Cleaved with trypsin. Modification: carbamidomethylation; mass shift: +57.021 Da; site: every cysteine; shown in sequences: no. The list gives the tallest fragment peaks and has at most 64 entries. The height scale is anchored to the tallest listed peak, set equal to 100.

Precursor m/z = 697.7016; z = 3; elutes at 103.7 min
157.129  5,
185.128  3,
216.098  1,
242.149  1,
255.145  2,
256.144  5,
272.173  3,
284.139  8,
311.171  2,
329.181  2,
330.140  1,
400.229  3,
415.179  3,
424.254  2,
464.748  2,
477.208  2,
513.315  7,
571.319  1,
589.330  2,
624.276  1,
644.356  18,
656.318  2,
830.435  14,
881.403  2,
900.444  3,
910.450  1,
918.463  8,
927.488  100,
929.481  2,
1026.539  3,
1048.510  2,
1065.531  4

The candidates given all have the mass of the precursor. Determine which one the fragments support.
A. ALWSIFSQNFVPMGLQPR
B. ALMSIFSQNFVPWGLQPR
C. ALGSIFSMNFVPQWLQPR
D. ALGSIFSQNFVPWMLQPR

D, which is ALGSIFSQNFVPWMLQPR. Matched b and y ions stand at 5 for A, 4 for B, 7 for C and 13 for D.

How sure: 99%
Peaks accounted for: 272.173 [y2]; 400.229 [y3]; 513.315 [y4]; 644.356 [y5]; 830.435 [y6]; 927.488 [y7]; 1026.539 [y8]; 185.128 [b2]; 242.149 [b3]; 329.181 [b4]; 589.330 [b6]; 918.463 [b9]; 1065.531 [b10]; 255.145 [y2-NH3]; 910.450 [y7-NH3]; 311.171 [b4-H2O]; 424.254 [b5-H2O]; 571.319 [b6-H2O]; 900.444 [b9-H2O]; 1048.510 [b10-NH3]; 216.098 [SQ internal]; 256.144 [PW-CO internal]; 284.139 [PW internal]; 330.140 [SQN internal]; 415.179 [PWM internal]; 477.208 [FSQN internal]; 656.318 [PWMLQ internal]